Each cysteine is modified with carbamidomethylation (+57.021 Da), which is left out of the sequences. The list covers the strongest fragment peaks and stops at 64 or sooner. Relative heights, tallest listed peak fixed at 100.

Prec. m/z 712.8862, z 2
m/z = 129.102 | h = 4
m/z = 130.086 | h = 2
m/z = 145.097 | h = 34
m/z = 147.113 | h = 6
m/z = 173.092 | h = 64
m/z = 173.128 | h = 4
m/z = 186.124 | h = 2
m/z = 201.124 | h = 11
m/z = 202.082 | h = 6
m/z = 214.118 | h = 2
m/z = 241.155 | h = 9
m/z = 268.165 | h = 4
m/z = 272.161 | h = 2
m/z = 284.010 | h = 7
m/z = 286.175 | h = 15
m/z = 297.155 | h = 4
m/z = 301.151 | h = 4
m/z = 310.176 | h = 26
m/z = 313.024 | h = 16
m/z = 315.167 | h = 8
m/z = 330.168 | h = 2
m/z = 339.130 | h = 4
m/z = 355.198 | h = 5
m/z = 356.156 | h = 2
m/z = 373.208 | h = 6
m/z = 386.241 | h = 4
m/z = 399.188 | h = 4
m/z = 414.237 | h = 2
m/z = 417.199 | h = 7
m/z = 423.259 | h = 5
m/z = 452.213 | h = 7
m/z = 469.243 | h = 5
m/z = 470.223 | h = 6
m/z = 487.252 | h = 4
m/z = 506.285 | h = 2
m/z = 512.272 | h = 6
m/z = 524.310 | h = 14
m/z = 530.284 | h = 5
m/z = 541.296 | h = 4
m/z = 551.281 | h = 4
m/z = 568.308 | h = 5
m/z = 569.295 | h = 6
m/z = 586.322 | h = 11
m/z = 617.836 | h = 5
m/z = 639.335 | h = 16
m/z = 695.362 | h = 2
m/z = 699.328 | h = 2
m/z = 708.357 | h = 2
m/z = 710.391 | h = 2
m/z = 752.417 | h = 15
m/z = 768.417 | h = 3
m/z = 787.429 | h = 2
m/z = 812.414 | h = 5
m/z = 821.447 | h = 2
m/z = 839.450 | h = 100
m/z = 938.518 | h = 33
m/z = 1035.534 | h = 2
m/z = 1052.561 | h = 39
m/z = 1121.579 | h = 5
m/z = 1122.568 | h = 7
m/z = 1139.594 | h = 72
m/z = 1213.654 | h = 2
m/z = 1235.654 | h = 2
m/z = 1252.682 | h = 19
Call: TALSNVSLDTIYK
ID confidence: almost certain
PTMs: none; Molecular formula: C63H105N15O22; Share of listed intensity explained: 87%; Protein match: Coiled-coil domain-containing protein 90B, mitochondrial (CCDC90B, Q9GZT6); Measured neutral mass: 1423.758 Da
Annotated peaks:
m/z = 129.102 | h = 4 | id = y1-H2O
m/z = 130.086 | h = 2 | id = y1-NH3
m/z = 145.097 | h = 34 | id = a2
m/z = 147.113 | h = 6 | id = y1
m/z = 173.092 | h = 64 | id = b2
m/z = 173.128 | h = 4 | id = internal-LS-CO
m/z = 186.124 | h = 2 | id = internal-NV-CO
m/z = 201.124 | h = 11 | id = internal-LS
m/z = 202.082 | h = 6 | id = internal-SN
m/z = 214.118 | h = 2 | id = internal-NV
m/z = 241.155 | h = 9 | id = none
m/z = 268.165 | h = 4 | id = b3-H2O
m/z = 272.161 | h = 2 | id = internal-ALS
m/z = 284.010 | h = 7 | id = none
m/z = 286.175 | h = 15 | id = b3
m/z = 297.155 | h = 4 | id = internal-LSN-H2O
m/z = 301.151 | h = 4 | id = internal-SNV
m/z = 310.176 | h = 26 | id = y2
m/z = 313.024 | h = 16 | id = none
m/z = 315.167 | h = 8 | id = internal-LSN
m/z = 330.168 | h = 2 | id = internal-LDT
m/z = 339.130 | h = 4 | id = none
m/z = 355.198 | h = 5 | id = b4-H2O
m/z = 356.156 | h = 2 | id = none
m/z = 373.208 | h = 6 | id = b4
m/z = 386.241 | h = 4 | id = none
m/z = 399.188 | h = 4 | id = none
m/z = 414.237 | h = 2 | id = internal-LSNV
m/z = 417.199 | h = 7 | id = internal-SLDT
m/z = 423.259 | h = 5 | id = y3
m/z = 452.213 | h = 7 | id = none
m/z = 469.243 | h = 5 | id = b5-H2O
m/z = 470.223 | h = 6 | id = b5-NH3
m/z = 487.252 | h = 4 | id = b5
m/z = 506.285 | h = 2 | id = none
m/z = 512.272 | h = 6 | id = none
m/z = 524.310 | h = 14 | id = y4
m/z = 530.284 | h = 5 | id = none
m/z = 541.296 | h = 4 | id = none
m/z = 551.281 | h = 4 | id = none
m/z = 568.308 | h = 5 | id = b6-H2O
m/z = 569.295 | h = 6 | id = b6-NH3
m/z = 586.322 | h = 11 | id = b6
m/z = 617.836 | h = 5 | id = y11-H2O^2
m/z = 639.335 | h = 16 | id = y5
m/z = 695.362 | h = 2 | id = none
m/z = 699.328 | h = 2 | id = none
m/z = 708.357 | h = 2 | id = none
m/z = 710.391 | h = 2 | id = none
m/z = 752.417 | h = 15 | id = y6
m/z = 768.417 | h = 3 | id = none
m/z = 787.429 | h = 2 | id = none
m/z = 812.414 | h = 5 | id = none
m/z = 821.447 | h = 2 | id = y7-H2O
m/z = 839.450 | h = 100 | id = y7
m/z = 938.518 | h = 33 | id = y8
m/z = 1035.534 | h = 2 | id = y9-NH3
m/z = 1052.561 | h = 39 | id = y9
m/z = 1121.579 | h = 5 | id = y10-H2O
m/z = 1122.568 | h = 7 | id = y10-NH3
m/z = 1139.594 | h = 72 | id = y10
m/z = 1213.654 | h = 2 | id = none
m/z = 1235.654 | h = 2 | id = y11-NH3
m/z = 1252.682 | h = 19 | id = y11

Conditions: Organism(s): Homo sapiens. Frag. method: HCD.